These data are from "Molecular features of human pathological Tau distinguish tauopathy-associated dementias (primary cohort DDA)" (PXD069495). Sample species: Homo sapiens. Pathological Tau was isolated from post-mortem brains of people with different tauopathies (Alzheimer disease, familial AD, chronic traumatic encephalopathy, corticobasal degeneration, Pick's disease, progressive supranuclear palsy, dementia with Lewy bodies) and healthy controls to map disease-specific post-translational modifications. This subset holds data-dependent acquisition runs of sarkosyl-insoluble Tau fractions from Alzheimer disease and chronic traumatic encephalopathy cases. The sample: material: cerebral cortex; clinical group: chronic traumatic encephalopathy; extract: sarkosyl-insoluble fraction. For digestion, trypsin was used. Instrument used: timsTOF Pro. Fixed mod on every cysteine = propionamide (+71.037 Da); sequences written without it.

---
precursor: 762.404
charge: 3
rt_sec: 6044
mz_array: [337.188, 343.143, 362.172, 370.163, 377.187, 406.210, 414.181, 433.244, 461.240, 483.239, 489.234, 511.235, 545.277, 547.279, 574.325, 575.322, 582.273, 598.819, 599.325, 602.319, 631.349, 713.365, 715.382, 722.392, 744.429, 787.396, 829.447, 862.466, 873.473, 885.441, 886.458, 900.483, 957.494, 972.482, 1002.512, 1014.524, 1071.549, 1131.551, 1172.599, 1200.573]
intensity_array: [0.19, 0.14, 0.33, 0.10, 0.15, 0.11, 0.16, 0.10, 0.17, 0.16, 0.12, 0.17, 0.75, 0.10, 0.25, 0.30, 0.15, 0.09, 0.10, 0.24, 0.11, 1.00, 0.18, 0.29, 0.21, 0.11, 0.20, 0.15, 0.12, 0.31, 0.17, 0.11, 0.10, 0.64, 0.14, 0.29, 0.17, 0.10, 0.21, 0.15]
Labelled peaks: 575.32 y(4)+ | 722.39 y(5)+ +F | 885.44 y(6)+ +Y | 972.48 y(7)+ +S | 1071.55 y(8)+ +V | 1172.60 y(9)+ +T | 602.32 b(5)+ | 829.45 b(7)+ +LN | 900.48 b(8)+ +A | 957.49 b(9)+ +G | 1014.52 b(10)+ +G | 574.33 a(5)+ | 489.23 internal PDLY
Shortlist:
1. IPDLYLNAGGVTVSYFEWLK (secure, 98%)
Chemical formula: C110H161N23O30
Theoretical neutral mass: 2284.1780 Da
Matched intensity: 37%
Backbone bonds with an ion: 11 of 19
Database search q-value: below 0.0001
Cleavage: one end was not made by the enzyme
Order taken from the database: I1-Y5, L6-N7, E17-K20